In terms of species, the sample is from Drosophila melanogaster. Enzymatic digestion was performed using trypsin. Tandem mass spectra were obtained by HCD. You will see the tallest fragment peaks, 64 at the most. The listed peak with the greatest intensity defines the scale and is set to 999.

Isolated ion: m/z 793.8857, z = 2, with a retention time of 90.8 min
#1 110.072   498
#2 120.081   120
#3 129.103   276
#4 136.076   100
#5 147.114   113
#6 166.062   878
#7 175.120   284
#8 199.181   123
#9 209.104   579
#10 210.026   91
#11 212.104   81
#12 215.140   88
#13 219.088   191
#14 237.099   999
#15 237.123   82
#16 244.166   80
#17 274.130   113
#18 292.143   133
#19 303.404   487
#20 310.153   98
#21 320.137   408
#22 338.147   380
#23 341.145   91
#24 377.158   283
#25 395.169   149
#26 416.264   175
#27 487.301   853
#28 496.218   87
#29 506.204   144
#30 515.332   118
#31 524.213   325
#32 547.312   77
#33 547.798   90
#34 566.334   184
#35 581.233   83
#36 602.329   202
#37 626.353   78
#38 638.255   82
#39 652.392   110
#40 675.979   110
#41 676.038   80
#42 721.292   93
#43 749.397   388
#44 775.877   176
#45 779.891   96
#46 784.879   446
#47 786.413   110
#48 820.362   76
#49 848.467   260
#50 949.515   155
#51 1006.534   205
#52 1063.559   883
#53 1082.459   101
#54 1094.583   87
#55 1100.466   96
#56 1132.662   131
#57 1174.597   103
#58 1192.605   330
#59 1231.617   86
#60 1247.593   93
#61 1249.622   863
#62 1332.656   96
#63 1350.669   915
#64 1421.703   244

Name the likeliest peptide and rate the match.
(fo)-HATGEGGTVFDAGLAR (90%)

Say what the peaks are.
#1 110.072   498 Imm-H
#2 120.081   120 Imm-F
#3 129.103   276 ?
#4 136.076   100 ?
#5 147.114   113 ?
#6 166.062   878 b1
#7 175.120   284 y1
#8 199.181   123 ?
#9 209.104   579 a2
#10 210.026   91 ?
#11 212.104   81 ?
#12 215.140   88 ?
#13 219.088   191 b2-H2O
#14 237.099   999 b2
#15 237.123   82 ?
#16 244.166   80 ?
#17 274.130   113 ?
#18 292.143   133 ?
#19 303.404   487 ?
#20 310.153   98 a3
#21 320.137   408 b3-H2O
#22 338.147   380 b3
#23 341.145   91 ?
#24 377.158   283 b4-H2O
#25 395.169   149 b4
#26 416.264   175 y4
#27 487.301   853 y5
#28 496.218   87 a5
#29 506.204   144 b5-H2O
#30 515.332   118 ?
#31 524.213   325 b5
#32 547.312   77 ?
#33 547.798   90 ?
#34 566.334   184 ?
#35 581.233   83 b6
#36 602.329   202 y6
#37 626.353   78 ?
#38 638.255   82 b7
#39 652.392   110 ?
#40 675.979   110 ?
#41 676.038   80 ?
#42 721.292   93 b8-H2O
#43 749.397   388 y7
#44 775.877   176 ?
#45 779.891   96 ?
#46 784.879   446 p-H2O++
#47 786.413   110 ?
#48 820.362   76 b9-H2O
#49 848.467   260 y8
#50 949.515   155 y9
#51 1006.534   205 y10
#52 1063.559   883 y11
#53 1082.459   101 b11-H2O
#54 1094.583   87 ?
#55 1100.466   96 b11
#56 1132.662   131 ?
#57 1174.597   103 y12-H2O
#58 1192.605   330 y12
#59 1231.617   86 y13-H2O
#60 1247.593   93 ?
#61 1249.622   863 y13
#62 1332.656   96 y14-H2O
#63 1350.669   915 y14
#64 1421.703   244 y15

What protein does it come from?
NADH dehydrogenase [ubiquinone] 1 beta subcomplex subunit 4 (ND-B15, Q6IDF5), residues 35 to 50.